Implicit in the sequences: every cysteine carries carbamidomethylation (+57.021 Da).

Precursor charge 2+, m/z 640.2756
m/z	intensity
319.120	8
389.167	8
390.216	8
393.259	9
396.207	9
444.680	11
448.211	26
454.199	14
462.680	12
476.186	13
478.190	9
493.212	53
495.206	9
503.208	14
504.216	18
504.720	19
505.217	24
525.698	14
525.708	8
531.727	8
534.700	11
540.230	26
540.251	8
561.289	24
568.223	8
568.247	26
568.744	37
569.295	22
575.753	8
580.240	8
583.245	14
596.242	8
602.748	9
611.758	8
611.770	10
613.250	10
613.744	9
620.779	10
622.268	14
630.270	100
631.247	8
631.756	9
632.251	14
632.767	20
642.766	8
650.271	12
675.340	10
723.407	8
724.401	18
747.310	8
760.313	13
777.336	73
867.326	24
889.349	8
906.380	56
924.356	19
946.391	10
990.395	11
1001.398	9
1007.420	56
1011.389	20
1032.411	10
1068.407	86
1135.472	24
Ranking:
#1 GSGATEFHCSAR [high]
Modifications: only the fixed ones
Molecular formula: C51H78N18O19S
Calculated monoisotopic mass: 1278.5411 Da
Error: -3.5 ppm
Backbone bonds with an ion: 7 of 11
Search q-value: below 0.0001
Cleavage: one end was not made by the enzyme
Order taken from the database: G3-A4, C9-R12
Assignments: y4 (493.212), y5 +H (630.270), y6 +F (777.336), y6++ (389.167), y7 +E (906.380), y8 +T (1007.420), y8++ (504.216), y10 +GA (1135.472), y10++ (568.247), y11++ +S (611.770), b6 (503.208), b7 +F (650.271), y4-NH3 (476.186), y5-NH3 (613.250), y6-NH3 (760.313), y7-NH3 (889.349), y7-H2O++ (444.680), y8-NH3 (990.395), y8-H2O++ (495.206), y11-H2O++ (602.748), b7-H2O (632.251), prec-NH3++ (631.756), y8++ isotope (504.720)

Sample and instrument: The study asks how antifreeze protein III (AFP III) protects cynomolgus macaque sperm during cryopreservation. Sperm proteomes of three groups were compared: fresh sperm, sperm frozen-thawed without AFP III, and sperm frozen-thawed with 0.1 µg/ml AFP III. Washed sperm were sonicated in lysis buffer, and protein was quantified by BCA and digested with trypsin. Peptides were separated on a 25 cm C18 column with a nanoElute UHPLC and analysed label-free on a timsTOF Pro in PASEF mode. Experimental condition: organism: Macaca fascicularis; material: sperm. The protease here was trypsin. The peptides were measured on timsTOF Pro.